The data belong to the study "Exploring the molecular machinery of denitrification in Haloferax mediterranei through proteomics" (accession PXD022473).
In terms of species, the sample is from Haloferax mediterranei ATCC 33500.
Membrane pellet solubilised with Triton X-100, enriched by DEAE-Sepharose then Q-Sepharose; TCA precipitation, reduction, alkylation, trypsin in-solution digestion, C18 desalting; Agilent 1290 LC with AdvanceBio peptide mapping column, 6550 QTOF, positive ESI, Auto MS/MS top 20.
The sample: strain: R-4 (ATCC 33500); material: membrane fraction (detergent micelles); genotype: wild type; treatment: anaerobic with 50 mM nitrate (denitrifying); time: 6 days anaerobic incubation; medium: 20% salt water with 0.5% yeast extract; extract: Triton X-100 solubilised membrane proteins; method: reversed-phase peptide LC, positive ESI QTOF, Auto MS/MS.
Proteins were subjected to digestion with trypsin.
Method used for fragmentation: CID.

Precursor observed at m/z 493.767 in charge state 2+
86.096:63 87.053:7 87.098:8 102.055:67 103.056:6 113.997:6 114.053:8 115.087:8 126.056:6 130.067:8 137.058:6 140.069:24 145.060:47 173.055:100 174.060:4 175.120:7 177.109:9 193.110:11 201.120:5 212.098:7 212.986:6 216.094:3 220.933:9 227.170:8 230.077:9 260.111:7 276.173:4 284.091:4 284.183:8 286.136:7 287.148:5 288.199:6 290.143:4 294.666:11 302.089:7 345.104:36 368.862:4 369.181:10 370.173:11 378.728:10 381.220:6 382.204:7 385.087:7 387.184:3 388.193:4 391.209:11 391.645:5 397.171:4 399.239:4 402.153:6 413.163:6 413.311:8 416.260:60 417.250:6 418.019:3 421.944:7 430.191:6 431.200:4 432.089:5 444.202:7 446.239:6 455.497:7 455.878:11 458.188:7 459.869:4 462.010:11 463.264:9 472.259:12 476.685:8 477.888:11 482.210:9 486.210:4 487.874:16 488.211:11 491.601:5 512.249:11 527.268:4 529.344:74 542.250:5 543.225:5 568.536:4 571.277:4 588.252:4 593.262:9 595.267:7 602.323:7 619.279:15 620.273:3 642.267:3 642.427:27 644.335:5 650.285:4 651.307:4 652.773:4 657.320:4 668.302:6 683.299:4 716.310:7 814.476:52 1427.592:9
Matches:
1. [Carbamyl]-EGDILQLR | 90%
Formula: C41H71N13O15 | Calculated mass: 985.5193 Da | Matched intensity: 51% | Protein: Small ribosomal subunit protein eS28 (rps28E, I3R866) | Precursor neutral mass: 985.519 Da
Assignments: {"L/I immonium": 86.10, "E immonium": 102.06, "E immonium isotope": 103.06, "a1": 145.06, "b1": 173.06, "b1 isotope": 174.06, "y1": 175.12, "b2": 230.08, "int GDI": 286.14, "y2": 288.20, "b3": 345.10, "y3-NH3": 399.24, "y3": 416.26, "a4": 430.19, "b4": 458.19, "y4": 529.34, "b5": 571.28, "y5": 642.43, "y7": 814.48}